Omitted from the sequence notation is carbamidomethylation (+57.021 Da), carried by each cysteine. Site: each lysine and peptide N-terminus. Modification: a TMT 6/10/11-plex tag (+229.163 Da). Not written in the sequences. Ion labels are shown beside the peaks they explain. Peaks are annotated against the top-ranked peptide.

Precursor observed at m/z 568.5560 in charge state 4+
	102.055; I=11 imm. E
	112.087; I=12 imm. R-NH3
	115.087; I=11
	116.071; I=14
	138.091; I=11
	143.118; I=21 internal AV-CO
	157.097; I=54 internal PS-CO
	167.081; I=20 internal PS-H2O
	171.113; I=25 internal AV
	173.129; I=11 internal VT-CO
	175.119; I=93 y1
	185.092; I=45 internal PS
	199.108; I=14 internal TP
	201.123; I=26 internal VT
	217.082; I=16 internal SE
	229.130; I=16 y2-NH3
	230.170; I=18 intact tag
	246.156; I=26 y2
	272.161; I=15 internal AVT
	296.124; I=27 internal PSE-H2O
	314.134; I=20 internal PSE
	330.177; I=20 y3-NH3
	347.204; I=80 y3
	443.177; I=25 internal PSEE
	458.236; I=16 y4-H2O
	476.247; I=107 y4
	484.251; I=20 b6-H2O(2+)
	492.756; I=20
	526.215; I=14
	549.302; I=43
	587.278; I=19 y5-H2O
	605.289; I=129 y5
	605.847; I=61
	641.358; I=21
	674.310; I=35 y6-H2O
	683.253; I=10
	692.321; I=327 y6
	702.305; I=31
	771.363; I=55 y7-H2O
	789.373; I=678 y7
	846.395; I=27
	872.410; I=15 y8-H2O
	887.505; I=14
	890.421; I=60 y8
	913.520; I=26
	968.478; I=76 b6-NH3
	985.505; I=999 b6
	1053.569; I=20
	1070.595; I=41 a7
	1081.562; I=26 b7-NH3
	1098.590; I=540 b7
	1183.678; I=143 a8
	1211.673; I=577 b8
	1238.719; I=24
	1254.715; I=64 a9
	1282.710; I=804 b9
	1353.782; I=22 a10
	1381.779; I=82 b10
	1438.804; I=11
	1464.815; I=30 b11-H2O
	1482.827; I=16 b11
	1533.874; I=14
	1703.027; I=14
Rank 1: YRPHSDIIAVTPSEETAR
Estimated probability: 99%
Calculated mass: 2270.1858 Da | Error: +4.0 ppm | Matched intensity: 93% | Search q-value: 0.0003 | Protein: Pyruvate kinase (pyk, Q99TG5) | Protein's organism: Staphylococcus aureus | Residues whose order the peaks leave open: Y1-D6

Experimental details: The analysed material came from Staphylococcus aureus. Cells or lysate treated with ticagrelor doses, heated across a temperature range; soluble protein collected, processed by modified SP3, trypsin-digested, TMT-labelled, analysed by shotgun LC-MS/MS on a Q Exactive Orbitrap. The proteins underwent trypsin digestion. Mass spectrometer: Q Exactive.